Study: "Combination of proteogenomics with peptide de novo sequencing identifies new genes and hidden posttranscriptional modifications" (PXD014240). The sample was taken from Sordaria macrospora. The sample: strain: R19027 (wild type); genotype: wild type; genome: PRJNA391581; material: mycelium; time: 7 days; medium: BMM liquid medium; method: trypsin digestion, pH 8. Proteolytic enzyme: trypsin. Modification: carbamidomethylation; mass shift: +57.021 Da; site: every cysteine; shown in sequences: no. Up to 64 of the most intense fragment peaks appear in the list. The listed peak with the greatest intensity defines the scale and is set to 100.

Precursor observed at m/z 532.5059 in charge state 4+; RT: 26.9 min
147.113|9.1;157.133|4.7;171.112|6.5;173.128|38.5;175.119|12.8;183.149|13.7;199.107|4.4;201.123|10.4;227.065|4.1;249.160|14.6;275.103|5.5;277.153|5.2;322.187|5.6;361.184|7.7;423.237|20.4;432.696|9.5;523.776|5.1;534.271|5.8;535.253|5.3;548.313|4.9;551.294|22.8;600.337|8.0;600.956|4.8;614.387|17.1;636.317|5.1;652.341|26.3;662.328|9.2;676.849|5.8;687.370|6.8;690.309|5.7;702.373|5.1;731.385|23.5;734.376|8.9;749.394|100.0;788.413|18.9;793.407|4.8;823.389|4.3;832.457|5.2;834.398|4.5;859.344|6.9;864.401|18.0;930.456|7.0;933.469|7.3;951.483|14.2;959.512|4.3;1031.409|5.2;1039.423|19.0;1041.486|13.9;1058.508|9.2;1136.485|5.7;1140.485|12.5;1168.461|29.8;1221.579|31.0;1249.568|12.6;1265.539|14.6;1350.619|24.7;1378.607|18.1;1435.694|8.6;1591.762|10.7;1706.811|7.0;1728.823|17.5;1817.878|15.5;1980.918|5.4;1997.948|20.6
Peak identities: 175.119 = y1 +R; 322.187 = y2 +F; 423.237 = y3 +T; 551.294 = y4 +Q; 652.341 = y5 +T; 749.394 = y6 +P; 1706.811 = y14; 1997.948 = y16 +YQ; 1031.409 = b8; 1168.461 = b9 +H; 1265.539 = b10 +P; 1378.607 = b11 +L; 534.271 = y4-17; 731.385 = y6-18; 1817.878 = y15-17; 1980.918 = y16-17; 275.103 = b2-18; 1140.485 = a9; 1350.619 = a11; 171.112 = internal-PT-28; 199.107 = internal-PT
Peptide matches:
1) [Acetyl]-SYQDSHDRHPLPTQTFR (prob. 99%)
Modified residues: acetylation on the N-terminus | Elemental formula: C92H135N29O30 | Monoisotopic mass: 2125.9930 Da | Bond coverage: 11 of 16 | From protein: TLDc domain-containing protein (SMACR_03491, A0A8S8ZKI1) | Position in protein: 2-18 | Species: Sordaria macrospora | Measured neutral mass: 2125.994 Da
Probable second peptide in the scan: LYTSPLNEK/2 at m/z 532.78, with 147.113 = y1; 277.153 = b2; 600.337 = y5; 687.370 = y6; 788.413 = y7; 951.483 = y8